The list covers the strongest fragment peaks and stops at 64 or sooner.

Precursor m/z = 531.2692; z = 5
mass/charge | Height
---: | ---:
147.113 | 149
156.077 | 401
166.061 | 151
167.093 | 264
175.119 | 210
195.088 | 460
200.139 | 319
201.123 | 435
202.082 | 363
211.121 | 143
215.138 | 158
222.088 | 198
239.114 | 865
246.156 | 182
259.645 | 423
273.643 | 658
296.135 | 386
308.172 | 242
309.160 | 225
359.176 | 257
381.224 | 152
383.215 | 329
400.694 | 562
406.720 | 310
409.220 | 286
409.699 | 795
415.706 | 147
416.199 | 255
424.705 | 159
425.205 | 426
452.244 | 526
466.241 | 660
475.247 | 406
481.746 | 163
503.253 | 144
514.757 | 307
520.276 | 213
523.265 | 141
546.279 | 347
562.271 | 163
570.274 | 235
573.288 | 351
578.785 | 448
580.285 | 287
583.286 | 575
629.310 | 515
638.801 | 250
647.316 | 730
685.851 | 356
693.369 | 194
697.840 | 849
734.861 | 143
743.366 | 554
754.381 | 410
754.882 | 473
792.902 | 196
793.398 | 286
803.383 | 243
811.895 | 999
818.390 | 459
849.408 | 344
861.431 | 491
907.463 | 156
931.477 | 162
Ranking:
1) THGIHASNIVDLTQTDRC[Carbamidomethyl]LHARH: almost certain, 99%
Modified residues: carbamidomethylation on C18
Formula: C110H178N40O35S
Monoisotopic mass: 2651.3099 Da
Intensity explained: 62%
Bonds covered: 16 of 22
Order taken from the database: T1-H2, S7-N8, T15-D16, R17-L19, A21-R22
Ions assigned: 156.08 (y1) | 167.09 (internal-HG-CO) | 195.09 (internal-HG) | 202.08 (internal-SN) | 211.12 (a2) | 215.14 (internal-LT) | 239.11 (b2) | 273.64 (b5++) | 296.14 (b3) | 308.17 (internal-HGI) | 309.16 (b6++) | 381.22 (a4) | 383.22 (y3) | 400.69 (b8-H2O++) | 409.22 (b4) | 409.70 (b8++) | 466.24 (b9++) | 475.25 (y7++) | 503.25 (y12+++) | 520.28 (y4) | 546.28 (b5) | 573.29 (b11++) | 583.29 (y9++) | 638.80 (y10-NH3++) | 647.32 (y10++) | 697.84 (y11++) | 754.38 (y12++) | 754.88 (y12++ isotope) | 803.38 (y13-NH3++) | 811.90 (y13++) | 818.39 (b8) | 861.43 (y14++) | 931.48 (b9)

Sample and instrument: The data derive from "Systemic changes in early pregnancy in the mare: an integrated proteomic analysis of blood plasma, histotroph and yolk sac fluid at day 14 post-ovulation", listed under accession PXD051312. The sample was taken from Equus caballus. Cleavage enzyme: trypsin. Fragmented using HCD.